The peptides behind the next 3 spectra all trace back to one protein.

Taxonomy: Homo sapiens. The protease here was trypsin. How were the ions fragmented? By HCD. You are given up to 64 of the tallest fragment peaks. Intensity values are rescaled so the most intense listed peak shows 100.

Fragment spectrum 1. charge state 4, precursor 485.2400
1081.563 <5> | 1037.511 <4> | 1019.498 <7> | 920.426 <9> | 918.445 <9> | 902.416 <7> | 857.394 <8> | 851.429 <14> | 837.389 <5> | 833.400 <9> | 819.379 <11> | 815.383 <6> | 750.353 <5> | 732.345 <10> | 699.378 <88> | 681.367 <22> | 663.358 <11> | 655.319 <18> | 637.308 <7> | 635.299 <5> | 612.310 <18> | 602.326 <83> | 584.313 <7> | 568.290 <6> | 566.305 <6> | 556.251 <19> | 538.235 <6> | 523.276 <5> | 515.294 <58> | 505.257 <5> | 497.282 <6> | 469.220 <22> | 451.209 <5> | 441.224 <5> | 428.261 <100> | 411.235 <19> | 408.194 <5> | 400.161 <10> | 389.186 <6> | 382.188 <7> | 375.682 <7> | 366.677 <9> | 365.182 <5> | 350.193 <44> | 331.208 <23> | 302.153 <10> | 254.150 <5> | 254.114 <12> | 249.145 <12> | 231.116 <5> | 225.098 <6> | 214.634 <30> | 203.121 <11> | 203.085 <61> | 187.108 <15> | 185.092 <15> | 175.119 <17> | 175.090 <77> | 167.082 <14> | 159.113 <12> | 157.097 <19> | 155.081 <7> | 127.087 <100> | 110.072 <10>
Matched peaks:
- imm(H), 110.072
- PG-CO internal, 127.087
- PG internal, 155.081
- GV internal, 157.097
- VS-CO internal, 159.113
- SP-H2O internal, 167.082
- a2+, 175.090
- y1+, 175.119
- SP internal, 185.092
- VS internal, 187.108
- b2+, 203.085
- MV-CO internal, 203.121
- y4++, 214.634
- HS internal, 225.098
- MV internal, 231.116
- y5-H2O++, 249.145
- PGV internal, 254.150
- b3+, 302.153
- y3+, 331.208
- y7++, 350.193
- PFH internal, 382.188
- b4+, 389.186
- y4-NH3+, 411.235
- y4+, 428.261
- SPFH internal, 469.220
- y5-H2O+, 497.282
- y5+, 515.294
- y6-H2O+, 584.313
- y6+, 602.326
- y7-H2O+, 681.367
- y7+, 699.378
- b8+, 857.394
- y11+, 1081.563
Candidates:
#1 AMVSPFHSPPSTPSSPGVR - probable

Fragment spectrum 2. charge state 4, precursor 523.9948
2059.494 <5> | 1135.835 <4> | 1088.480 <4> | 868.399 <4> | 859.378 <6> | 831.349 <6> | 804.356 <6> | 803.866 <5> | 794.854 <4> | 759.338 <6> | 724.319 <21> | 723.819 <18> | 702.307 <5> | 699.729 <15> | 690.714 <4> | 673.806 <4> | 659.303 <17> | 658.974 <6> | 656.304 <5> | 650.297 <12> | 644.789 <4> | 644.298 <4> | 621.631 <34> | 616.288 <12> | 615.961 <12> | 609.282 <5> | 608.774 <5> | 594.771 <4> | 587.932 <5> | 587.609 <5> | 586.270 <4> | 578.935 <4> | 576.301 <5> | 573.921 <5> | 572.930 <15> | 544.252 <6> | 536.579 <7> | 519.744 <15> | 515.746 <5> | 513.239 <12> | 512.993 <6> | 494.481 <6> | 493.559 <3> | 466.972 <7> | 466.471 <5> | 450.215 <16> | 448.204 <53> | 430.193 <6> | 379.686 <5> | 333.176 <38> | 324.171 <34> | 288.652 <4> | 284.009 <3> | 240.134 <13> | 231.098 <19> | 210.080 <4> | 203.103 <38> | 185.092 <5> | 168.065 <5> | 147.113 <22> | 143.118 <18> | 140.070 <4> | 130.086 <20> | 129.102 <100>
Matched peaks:
- y1-H2O+, 129.102
- y1-NH3+, 130.086
- y1+, 147.113
- a2+, 203.103
- b2+, 231.098
- y5++, 288.652
- y6++, 324.171
- y3+, 333.176
- y7-H2O++, 379.686
- y4-H2O+, 430.193
- y4+, 448.204
- y12+++, 450.215
- y16++++, 466.471
- precursor-NH3++++, 519.744
- b9++, 544.252
- y5+, 576.301
- y15+++, 578.935
- b10-NH3++, 586.270
- b15+++, 587.609
- b10++, 594.771
- b5+, 616.288
- y16+++, 621.631
- b11-H2O++, 650.297
- b11++, 659.303
- b12++, 723.819
- b12++ M+1, 724.319
- b13++, 759.338
- y14-H2O++, 794.854
- y14++, 803.866
- y15-NH3++, 859.378
Candidates:
#1 TEKQEEDRATEEAKN[+0.9840]GEK - secure

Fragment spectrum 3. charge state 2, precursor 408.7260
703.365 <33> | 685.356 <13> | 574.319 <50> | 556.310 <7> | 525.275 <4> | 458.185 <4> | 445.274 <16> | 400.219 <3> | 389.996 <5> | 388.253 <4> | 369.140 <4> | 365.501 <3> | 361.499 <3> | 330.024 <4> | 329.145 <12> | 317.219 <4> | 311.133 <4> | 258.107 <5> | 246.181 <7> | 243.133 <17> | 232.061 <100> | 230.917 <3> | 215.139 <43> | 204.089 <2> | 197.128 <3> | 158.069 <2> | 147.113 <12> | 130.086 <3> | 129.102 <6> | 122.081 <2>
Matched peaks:
- y1-H2O+, 129.102
- y1-NH3+, 130.086
- y1+, 147.113
- a2+, 215.139
- b2+, 243.133
- y2+, 246.181
- EGA internal, 258.107
- y3+, 317.219
- EGAA internal, 329.145
- y4+, 388.253
- y5+, 445.274
- y6-H2O+, 556.310
- y6+, 574.319
- y7-H2O+, 685.356
- y7+, 703.365
Candidates:
#1 LEEGAAVK - secure

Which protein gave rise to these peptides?
CapZ-interacting protein (RCSD1, Q6JBY9).

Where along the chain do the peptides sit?
AMVSPFHSPPSTPSSPGVR (113-131), TEKQEEDRATEEAKNGEK (246-263), LEEGAAVK (339-346).

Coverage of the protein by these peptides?
Of 416 residues, they cover 45 (11%).